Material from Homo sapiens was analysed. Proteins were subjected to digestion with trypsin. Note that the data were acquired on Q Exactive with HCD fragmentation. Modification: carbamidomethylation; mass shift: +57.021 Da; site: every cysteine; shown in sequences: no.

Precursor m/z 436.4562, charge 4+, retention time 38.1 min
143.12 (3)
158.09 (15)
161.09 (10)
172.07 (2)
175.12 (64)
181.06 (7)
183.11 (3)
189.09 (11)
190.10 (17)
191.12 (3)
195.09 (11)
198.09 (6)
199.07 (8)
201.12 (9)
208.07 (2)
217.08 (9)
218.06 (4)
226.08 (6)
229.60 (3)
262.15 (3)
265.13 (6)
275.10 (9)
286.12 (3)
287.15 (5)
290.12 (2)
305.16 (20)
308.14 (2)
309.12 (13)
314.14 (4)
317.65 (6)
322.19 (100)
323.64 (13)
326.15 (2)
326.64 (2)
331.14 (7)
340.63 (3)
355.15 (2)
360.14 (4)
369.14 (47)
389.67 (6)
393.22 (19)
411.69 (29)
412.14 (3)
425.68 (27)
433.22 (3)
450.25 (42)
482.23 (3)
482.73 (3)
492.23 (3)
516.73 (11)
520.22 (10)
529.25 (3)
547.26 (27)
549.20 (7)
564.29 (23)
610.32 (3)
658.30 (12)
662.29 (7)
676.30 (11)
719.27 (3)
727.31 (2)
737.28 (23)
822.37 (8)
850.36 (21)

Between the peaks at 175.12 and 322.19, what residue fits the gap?
The two peaks differ by 147.07; this matches phenylalanine (F), residue mass 147.07.

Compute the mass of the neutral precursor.
1741.796 Da, obtained as 4 × (m/z − 1.00728).

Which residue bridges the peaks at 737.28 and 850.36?
The gap comes to 113.08. The residue that fits is leucine or isoleucine (L/I), residue mass 113.08.

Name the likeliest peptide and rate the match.
TSHGHCGLLSENGAFR
How sure: 0.99

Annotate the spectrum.
* 158.09 = y1-NH3
* 161.09 = a2
* 172.07 = int. NG
* 175.12 = y1
* 183.11 = int. LS-H2O
* 189.09 = b2
* 195.09 = int. HG
* 199.07 = int. SE-H2O
* 201.12 = int. LS
* 217.08 = int. SE
* 218.06 = int. CG
* 305.16 = y2-NH3
* 308.14 = b3-H2O
* 322.19 = y2
* 326.15 = b3
* 331.14 = int. CGL
* 340.63 = b6++
* 360.14 = b7-H2O++
* 369.14 = b7++
* 393.22 = y3
* 412.14 = int. GHCG
* 425.68 = b8++
* 433.22 = y4-NH3
* 450.25 = y4
* 482.23 = b9++
* 482.73 = b9++ iso1
* 492.23 = a5
* 516.73 = b10-H2O++
* 520.22 = b5
* 547.26 = y5-NH3
* 564.29 = y5
* 676.30 = y6-NH3
* 719.27 = b7-H2O
* 737.28 = b7
* 822.37 = a8
* 850.36 = b8

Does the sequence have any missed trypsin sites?
No missed cleavages.

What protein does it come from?
Delta-aminolevulinic acid dehydratase (ALAD, P13716), residues 127 to 142.

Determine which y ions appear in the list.
y1, y2, y3, y4 and y5.

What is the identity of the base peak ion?
m/z 322.19 is y2: the last 2 residues (FR), charge 1+.